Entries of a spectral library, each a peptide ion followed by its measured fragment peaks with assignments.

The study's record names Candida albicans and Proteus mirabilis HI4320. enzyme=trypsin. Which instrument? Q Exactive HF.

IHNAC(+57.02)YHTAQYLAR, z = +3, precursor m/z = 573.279
120.08 14
127.05 6
129.10 59
130.09 23
133.04 33 C(cam) immonium
136.06 8
136.08 44 Y immonium
138.07 10
141.07 7
143.12 7
147.11 32
152.06 44
156.08 6
157.13 6
158.09 34 y1-NH3+
166.06 84
173.09 6
173.13 6
175.12 68 y1+
178.13 33
183.15 14
185.09 6
185.13 6
185.17 7
186.09 17
190.13 7
200.10 10
201.12 11
205.14 7
207.09 15
211.14 11
223.16 33 a2+
229.13 14 y2-NH3+
230.08 8
232.07 7
234.12 67
235.08 7
235.12 29
239.11 10
246.16 18 y2+
248.16 24
251.15 97 b2+
252.11 30
255.11 21
260.20 6
264.13 7
266.16 7
273.13 13
292.13 6
296.11 12
297.16 23
301.13 9
302.79 8
305.14 6
306.16 7
314.21 7
315.17 7
323.15 8 int. HNA
326.17 6
329.09 10
330.19 20
335.18 6
342.21 7 y3-NH3+
346.12 29 int. NAC(+57.02)
349.21 14
359.24 14 y3+
363.17 16
365.19 14 b3+
378.15 15
392.16 8
396.19 9
401.27 6
409.21 12
436.23 7 b4+
455.18 5
461.16 7 int. C(+57.02)YH
471.25 7 y8-H2O++
483.17 8 int. HNAC(+57.02)
491.27 21
509.29 11
510.28 8
522.31 26 y4+
555.32 11
568.27 6
618.24 17
619.37 7
629.21 5
637.38 5
646.24 22
650.36 37 y5+
721.40 78 y6+
759.32 6 b6+
778.42 10
804.45 6 y7-H2O+
822.45 100 y7+
832.42 9
941.50 13 y8-H2O+
942.49 14 y8-NH3+
959.50 38 y8+
1122.56 17 y9+
Confidence in the match: 99%

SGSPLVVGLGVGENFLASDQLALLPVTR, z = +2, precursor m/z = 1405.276
129.10 3
169.13 5 int. PV-CO
175.12 16 y1+
183.15 24 int. PL-CO
185.09 4 int. SP
197.13 3 int. PV
211.14 41 int. PL
228.13 3 int. GLG
228.17 10
232.09 4 b3+
259.14 5 y2-NH3+
276.17 8 y2+
280.17 7 int. SPL-H2O
282.22 4
286.14 3 int. VGE
298.17 9 int. SPL
299.21 3
300.16 6
302.84 3
310.21 36 int. PLV
311.13 7 b4-H2O+
313.19 3 int. QLA
327.20 6 int. VGLG
329.15 5 b4+
331.16 3
352.22 4
355.20 6 int. GSPL
369.25 3 int. LVVG
381.29 4
383.19 3
396.23 6
397.25 6
398.28 3
399.22 3
409.28 10 int. PLVV
414.23 10 a5+
424.22 16 b5-H2O+
426.27 4 int. QLAL
436.26 3
442.23 28 b5+
454.27 7 y4-H2O+
455.26 12 y4-NH3+
456.26 3
466.30 4 int. PLVVG
472.29 100 y4+
495.29 4
496.27 8
510.29 4
513.31 7
514.30 3
515.25 3
523.29 17 b6-H2O+
541.30 26 b6+
551.39 3
553.33 3
567.35 3
568.35 3 y5-NH3+
579.39 3 int. PLVVGL
585.37 25 y5+
595.34 4
598.31 3
609.36 3
612.35 3
622.35 7 b7-H2O+
640.37 9 b7+
679.38 6 b8-H2O+
697.38 5 b8+
698.47 12
769.49 15 y7+
810.47 3 b9+
849.48 4 b10-H2O+
867.48 3
882.58 6 y8+
993.60 3
1010.64 29 y9+
1125.66 5 y10+
1126.65 5
1212.69 10 y11+
1283.73 12 y12+
1284.73 13 y12+ iso1
1396.82 7 y13+
1397.82 9 y13+ iso1
1398.79 3
1543.91 5
1544.87 6
1657.91 5 y15+
1658.92 10 y15+ iso1
1787.95 3
1844.03 13
1844.99 24
1944.07 6
1945.04 4
1984.05 3
2000.09 9 y19+
2001.09 22
2114.13 5
2170.27 8
2171.16 23
2269.25 3 y22+
2270.23 11
Confidence in the match: 99%

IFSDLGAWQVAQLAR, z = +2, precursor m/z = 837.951
120.08 100 F immonium
129.10 7
136.08 7
158.09 6 y1-NH3+
159.08 4
159.09 20 W immonium
167.08 3
169.13 3
171.11 7 int. LG
173.13 3
175.12 29 y1+
183.11 4
185.17 3
187.07 3
197.13 8
200.10 4 int. AQ
201.12 11 int. DL-CO
203.07 6 int. SD
207.11 6 int. FS-CO
212.10 7
213.09 3
226.12 3
228.13 4 int. QV
229.12 5 int. DL
233.09 3
233.14 5
233.16 82 a2+
235.11 11 int. FS
242.15 10 int. QL
246.16 11 y2+
261.16 34 b2+
262.12 3
263.10 3
270.15 5
272.18 3
286.14 6 int. DLG
299.17 7 int. QVA
301.23 7
302.78 3
302.81 13
310.21 3
313.19 5 int. AQL
315.14 17 int. WQ
329.22 4
332.12 20 int. FSD-H2O
332.17 5
342.21 5 y3-NH3+
348.19 4 b3+
350.13 38 int. FSD
355.16 7
357.18 7 int. DLGA
359.24 14 y3+
373.18 5
386.18 4 int. AWQ
389.22 3
414.22 3 int. WQV
416.21 11
417.21 5
418.20 4
426.20 9
428.23 4
429.24 4
435.22 11 a4+
443.21 4 int. GAWQ
444.21 10
445.21 7 b4-H2O+
452.26 3
463.22 16 b4+
464.21 4
470.27 4 y4-NH3+
475.22 3
487.30 15 y4+
520.24 6
531.29 4
542.27 3
546.26 4
558.34 39 y5+
568.27 3
573.27 4
591.28 6
613.31 4
657.41 38 y6+
704.36 3 b7+
726.39 3
768.43 9 y7-NH3+
779.37 5
785.46 45 y7+
878.44 3
954.51 4 y8-NH3+
963.46 3
971.33 5
971.54 65 y8+
1042.57 31 y9+
1082.56 3 y10-NH3+
1083.58 3
1099.60 93 y10+
1212.69 26 y11+
1213.67 11
1327.72 11 y12+
1414.74 38 y13+
Confidence in the match: 99%

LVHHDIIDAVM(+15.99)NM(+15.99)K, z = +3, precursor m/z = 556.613
120.08 67
122.07 8
129.07 12
129.10 100 y1-H2O+
130.09 56 y1-NH3+
136.06 22
136.08 33
136.09 12
143.12 89
147.11 56 y1+
150.07 12
152.06 16
153.10 9
156.08 10
157.13 9
158.09 8
159.08 11
166.06 10
167.08 8
171.11 37
173.13 10
175.12 36
181.11 23
183.15 11
185.17 41 a2+
187.07 9
192.08 17
195.08 7
197.13 12
199.18 17
201.10 8
201.12 12
209.10 58
211.14 9
212.14 10
213.16 11 b2+
215.14 10
223.16 16
227.18 10
228.13 12
235.12 16
237.12 27
239.15 10
240.13 20
242.15 9
251.15 37
253.09 16
257.16 26
258.14 47
262.08 9
275.12 27
275.17 11
286.14 11
294.15 14 y2+
310.21 14
311.08 9
322.19 38
327.17 14
328.23 8
330.19 18
344.20 31
346.23 13
350.22 32 b3+
351.21 42
361.16 14
372.14 11
379.21 52
390.15 28
406.21 18
408.19 12 y3+
427.23 24
435.74 11
447.27 9
447.42 8
459.29 8
464.30 18
475.24 9
491.23 37 y4-CH4SO+
492.30 37
503.24 15
507.26 23
518.30 15
585.30 9
590.30 15 y5-CH4SO+
602.31 78 b5+
620.34 29
661.33 16
687.39 18
688.41 27
706.41 14
712.36 21
715.39 33 b6+
717.40 11
725.34 11 y6+
731.36 16
733.42 24
776.36 24
841.35 9
885.44 11
941.52 10
Confidence in the match: 98%